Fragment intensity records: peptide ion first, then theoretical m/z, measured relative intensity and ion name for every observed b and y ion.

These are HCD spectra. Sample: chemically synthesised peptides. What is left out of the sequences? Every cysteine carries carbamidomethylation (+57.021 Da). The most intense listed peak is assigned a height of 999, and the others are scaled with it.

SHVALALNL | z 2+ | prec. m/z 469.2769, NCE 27
132.102	130	y(1)
225.098	70	b(2)
246.145	190	y(2)
290.166	30	b(6)^2
324.167	110	b(3)
346.708	20	b(7)^2
359.229	10	y(3)
395.204	130	b(4)
508.288	260	b(5)
579.325	999	b(6)
692.409	270	b(7)
806.452	100	b(8)

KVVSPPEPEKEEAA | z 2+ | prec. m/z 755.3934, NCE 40
161.092	222	y(2)
228.171	333	b(2)
327.239	481	b(3)
387.187	148	y(7)^2
414.271	481	b(4)
500.235	74	y(9)^2
511.324	74	b(5)
547.272	407	y(5)
548.761	259	y(10)^2
676.315	74	y(6)
737.419	185	b(7)
773.368	925	y(7)
902.410	37	y(8)
963.515	111	b(9)
999.463	259	y(9)
1096.516	999	y(10)
1183.548	111	y(11)

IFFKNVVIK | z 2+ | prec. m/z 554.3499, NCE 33
147.113	669	y(1)
260.197	440	y(2)
261.160	420	b(2)
350.739	50	y(6)^2
359.265	130	y(3)
375.221	20	b(6)^2
408.228	50	b(3)
424.274	410	y(7)^2
458.334	50	y(4)
497.808	789	y(8)^2
536.323	30	b(4)
572.377	280	y(5)
650.366	100	b(5)
700.472	470	y(6)
749.434	270	b(6)
847.540	999	y(7)
961.587	60	b(8)
994.608	270	y(8)

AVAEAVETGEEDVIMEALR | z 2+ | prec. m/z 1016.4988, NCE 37
171.113	919	b(2)
175.119	699	y(1)
242.150	699	b(3)
288.203	140	y(2)
359.240	509	y(3)
371.193	689	b(4)
442.230	500	b(5)
488.283	240	y(4)
541.298	110	b(6)
619.323	320	y(5)
732.407	320	y(6)
831.476	839	y(7)
946.503	320	y(8)
1075.545	390	y(9)
1204.588	180	y(10)
1261.609	999	y(11)
1362.657	939	y(12)
1491.700	989	y(13)
1590.768	549	y(14)
1661.805	190	y(15)

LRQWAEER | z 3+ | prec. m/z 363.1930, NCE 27
175.119	290	y(1)
270.192	180	b(2)
292.669	70	b(4)^2
304.162	529	y(2)
328.187	60	b(5)^2
398.251	260	b(3)
433.204	999	y(3)
487.744	190	y(7)^2
504.241	559	y(4)
584.330	260	b(4)
655.367	60	b(5)
690.321	30	y(5)

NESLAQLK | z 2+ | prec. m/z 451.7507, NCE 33
147.113	480	y(1)
230.150	50	y(4)^2
244.093	330	b(2)
260.197	509	y(2)
286.692	20	y(5)^2
331.125	80	b(3)
459.293	999	y(4)
572.377	430	y(5)
659.409	989	y(6)
788.451	120	y(7)

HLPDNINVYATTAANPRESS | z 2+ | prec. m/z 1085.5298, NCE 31
251.150	999	b(2)
463.230	30	b(4)
575.278	140	y(5)
577.273	30	b(5)
689.321	70	y(6)
690.357	60	b(6)
760.358	60	y(7)
804.400	30	b(7)
831.396	60	y(8)
903.468	30	b(8)
932.443	70	y(9)
960.458	100	y(18)^2
1017.000	30	y(19)^2
1033.491	120	y(10)
1066.532	30	b(9)
1104.528	130	y(11)
1137.569	20	b(10)
1267.591	260	y(12)
1366.660	60	y(13)
1480.703	120	y(14)
1593.787	20	y(15)
1595.781	10	b(15)
1707.830	40	y(16)
1919.909	170	y(18)

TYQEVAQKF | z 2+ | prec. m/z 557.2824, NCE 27
166.086	110	y(1)
265.118	390	b(2)
294.181	320	y(2)
393.177	130	b(3)
422.240	120	y(3)
425.227	150	y(7)^2
493.277	310	y(4)
506.759	90	y(8)^2
522.219	160	b(4)
592.345	250	y(5)
621.288	90	b(5)
692.325	70	b(6)
721.388	480	y(6)
820.384	60	b(7)
849.446	999	y(7)
948.479	20	b(8)
1012.510	60	y(8)

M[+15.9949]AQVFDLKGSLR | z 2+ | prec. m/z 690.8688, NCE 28
175.119	143	y(1)
219.080	214	b(2)
347.138	500	b(3)
432.257	285	y(4)
446.207	262	b(4)
468.269	24	y(8)^2
560.352	214	y(5)
581.833	262	y(10)^2
593.275	48	b(5)
617.351	71	y(11)^2
708.302	71	b(6)
788.462	333	y(7)
935.531	999	y(8)
1034.599	523	y(9)
1162.658	166	y(10)
1233.695	24	y(11)

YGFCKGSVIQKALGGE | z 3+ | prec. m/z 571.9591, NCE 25
148.060	542	y(1)
205.082	169	y(2)
221.092	220	b(2)
262.103	152	y(3)
351.693	102	y(7)^2
368.160	51	b(3)
375.187	68	y(4)
400.673	68	b(7)^2
408.235	288	y(8)^2
446.225	68	y(5)
450.208	85	b(8)^2
501.285	17	y(10)^2
506.750	68	b(9)^2
528.191	68	b(4)
570.779	85	b(10)^2
574.320	339	y(6)
593.843	51	y(12)^2
670.345	119	b(12)^2
673.858	339	y(13)^2
702.378	779	y(7)
726.887	237	b(13)^2
747.393	525	y(14)^2
755.398	119	b(14)^2
775.903	999	y(15)^2
783.909	135	b(15)^2
800.340	152	b(7)
815.462	372	y(8)
899.408	542	b(8)
1012.492	119	b(9)
1058.584	34	y(11)

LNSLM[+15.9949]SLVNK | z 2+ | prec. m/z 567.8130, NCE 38
147.113	290	y(1)
228.134	699	b(2)
261.156	999	y(2)
315.166	390	b(3)
354.191	20	y(6)^2
360.224	529	y(3)
410.733	30	y(7)^2
428.250	30	b(4)
473.308	180	y(4)
511.271	10	y(9)^2
560.340	490	y(5)
575.286	20	b(5)
662.318	40	b(6)
707.376	500	y(6)
820.460	150	y(7)
874.470	10	b(8)
907.492	310	y(8)
1021.535	120	y(9)